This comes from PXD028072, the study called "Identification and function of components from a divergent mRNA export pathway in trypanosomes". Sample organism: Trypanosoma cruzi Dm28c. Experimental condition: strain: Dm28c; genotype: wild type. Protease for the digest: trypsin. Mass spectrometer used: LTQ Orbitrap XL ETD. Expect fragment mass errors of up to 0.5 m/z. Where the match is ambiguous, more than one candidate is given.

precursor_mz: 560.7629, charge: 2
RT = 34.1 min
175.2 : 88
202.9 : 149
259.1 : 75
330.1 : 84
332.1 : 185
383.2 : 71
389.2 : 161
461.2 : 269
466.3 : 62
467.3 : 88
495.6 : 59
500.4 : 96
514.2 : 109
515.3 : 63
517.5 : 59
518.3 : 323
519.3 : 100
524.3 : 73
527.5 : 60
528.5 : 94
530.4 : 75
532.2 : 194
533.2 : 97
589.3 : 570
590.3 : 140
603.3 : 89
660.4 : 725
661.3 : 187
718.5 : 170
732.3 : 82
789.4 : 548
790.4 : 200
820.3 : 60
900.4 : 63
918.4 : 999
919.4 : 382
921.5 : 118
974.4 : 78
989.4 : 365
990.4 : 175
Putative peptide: MAEEAAELEK - 99%
Modifications: none; Formula: C46H77N11O19S; Matched intensity: 81%; Bonds covered: 8 of 9; Precursor neutral mass: 1119.511 Da; Residues whose order the peaks leave open: L8-E9
Peaks accounted for: a_2 = 175.2, y_2-NH3 = 259.1, b_3 = 332.1, y_3 = 389.2, b_4 = 461.2, b_5-H2O = 514.2, y_4 = 518.3, y_4 iso1 = 519.3, b_5 = 532.2, y_5 = 589.3, y_5 iso1 = 590.3, b_6 = 603.3, y_6 = 660.4, y_6 iso1 = 661.3, b_7 = 732.3, y_7 = 789.4, y_7 iso1 = 790.4, y_8-H2O = 900.4, y_8 = 918.4, y_8 iso1 = 919.4, b_9 = 974.4, y_9 = 989.4, y_9 iso1 = 990.4